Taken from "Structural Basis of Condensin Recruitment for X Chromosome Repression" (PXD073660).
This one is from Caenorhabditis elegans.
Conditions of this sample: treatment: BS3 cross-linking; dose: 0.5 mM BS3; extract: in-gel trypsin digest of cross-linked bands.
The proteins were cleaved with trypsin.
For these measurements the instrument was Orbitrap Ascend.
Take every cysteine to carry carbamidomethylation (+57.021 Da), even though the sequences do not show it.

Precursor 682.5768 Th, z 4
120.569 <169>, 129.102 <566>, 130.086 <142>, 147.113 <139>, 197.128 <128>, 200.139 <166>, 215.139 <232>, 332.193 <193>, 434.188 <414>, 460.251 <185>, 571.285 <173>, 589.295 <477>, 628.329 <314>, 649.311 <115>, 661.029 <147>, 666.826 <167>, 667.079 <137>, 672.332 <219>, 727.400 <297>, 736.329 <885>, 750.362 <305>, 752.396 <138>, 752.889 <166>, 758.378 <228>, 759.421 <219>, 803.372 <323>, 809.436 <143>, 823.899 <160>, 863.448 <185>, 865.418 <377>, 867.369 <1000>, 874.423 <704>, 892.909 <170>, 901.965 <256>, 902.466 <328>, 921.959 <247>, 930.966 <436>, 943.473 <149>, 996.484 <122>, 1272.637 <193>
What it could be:
- AKAELDVSESELKDMTIMM[Oxidation]EQGQK (prob. 98%)
Modified residues: oxidation on M19; Chemical formula: C112H191N29O43S3; Calculated monoisotopic mass: 2726.2813 Da; Mass error: -1.2 ppm; Explained intensity: 78%; Protein: Chromosome condensation protein dpy-27 (dpy-27, P48996); Position in protein: 504-527; Measured neutral mass: 2726.278 Da; Residues whose order the peaks leave open: A1-K2, A3-D6, S8-E9, S10-L12, K13-D14, G22-Q23
Peak annotations: 867.369 (y7), 736.329 (y6), 874.423 (b16²⁺), 129.102 (y1-H2O), 589.295 (y5), 930.966 (b17²⁺), 434.188 (y7²⁺), 865.418 (b16-H2O²⁺), 803.372 (y7-CH4SO), 628.329 (b6), 727.400 (b7), 921.959 (b17-H2O²⁺), 215.139 (int TI), 758.378 (b14²⁺), 672.332 (y6-CH4SO), 332.193 (y3), 1272.637 (b12), 460.251 (y4), 571.285 (y5-H2O), 892.909 (y15²⁺), 200.139 (b2), 823.899 (b15²⁺), 943.473 (b9), 130.086 (y1-NH3), 147.113 (y1), 197.128 (int TI-H2O), 996.484 (b18²⁺)